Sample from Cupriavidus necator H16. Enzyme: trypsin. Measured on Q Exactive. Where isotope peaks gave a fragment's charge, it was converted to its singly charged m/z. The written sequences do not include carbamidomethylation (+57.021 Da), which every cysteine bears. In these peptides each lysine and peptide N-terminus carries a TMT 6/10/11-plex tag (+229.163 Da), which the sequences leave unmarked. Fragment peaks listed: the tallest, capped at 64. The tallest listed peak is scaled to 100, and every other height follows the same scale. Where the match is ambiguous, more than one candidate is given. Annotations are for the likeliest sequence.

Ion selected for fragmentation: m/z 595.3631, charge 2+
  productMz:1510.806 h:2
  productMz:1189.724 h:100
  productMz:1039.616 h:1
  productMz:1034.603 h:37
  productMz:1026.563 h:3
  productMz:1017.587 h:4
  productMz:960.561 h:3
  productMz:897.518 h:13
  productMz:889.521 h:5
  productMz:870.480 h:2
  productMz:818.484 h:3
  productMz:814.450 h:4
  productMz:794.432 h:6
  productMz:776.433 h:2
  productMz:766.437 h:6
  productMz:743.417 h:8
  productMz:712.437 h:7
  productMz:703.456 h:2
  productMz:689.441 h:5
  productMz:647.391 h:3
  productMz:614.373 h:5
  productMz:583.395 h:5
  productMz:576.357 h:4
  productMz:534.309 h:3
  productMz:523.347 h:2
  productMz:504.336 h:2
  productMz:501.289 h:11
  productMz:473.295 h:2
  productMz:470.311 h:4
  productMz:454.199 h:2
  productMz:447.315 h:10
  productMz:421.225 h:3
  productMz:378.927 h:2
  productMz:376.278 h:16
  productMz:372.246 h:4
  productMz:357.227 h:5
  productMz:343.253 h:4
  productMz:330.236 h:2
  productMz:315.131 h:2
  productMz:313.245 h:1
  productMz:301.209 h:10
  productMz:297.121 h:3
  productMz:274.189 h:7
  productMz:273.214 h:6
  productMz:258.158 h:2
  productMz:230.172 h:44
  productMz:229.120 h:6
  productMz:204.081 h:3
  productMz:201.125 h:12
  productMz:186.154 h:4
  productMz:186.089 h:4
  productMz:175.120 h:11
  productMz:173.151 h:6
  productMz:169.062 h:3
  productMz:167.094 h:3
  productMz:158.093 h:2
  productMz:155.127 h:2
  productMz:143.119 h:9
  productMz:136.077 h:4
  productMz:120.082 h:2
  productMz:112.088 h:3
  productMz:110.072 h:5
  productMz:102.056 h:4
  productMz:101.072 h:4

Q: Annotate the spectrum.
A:
376.278 y1 +K
447.315 y2 +A
576.357 y3 +E
689.441 y4 +L
818.484 y5 +E
889.521 y6 +A
301.209 b1 +A
372.246 b2 +A
501.289 b3 +E
614.373 b4 +L
743.417 b5 +E
814.450 b6 +A
273.214 a1
473.295 a3
1189.724 parent
102.056 imm E
230.172 intact tag

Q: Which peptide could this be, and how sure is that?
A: AAELEAK
P(correct): 0.99

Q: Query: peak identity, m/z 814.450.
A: m/z 814.450: b6, the first 6 residues (AAELEA), charge 1+.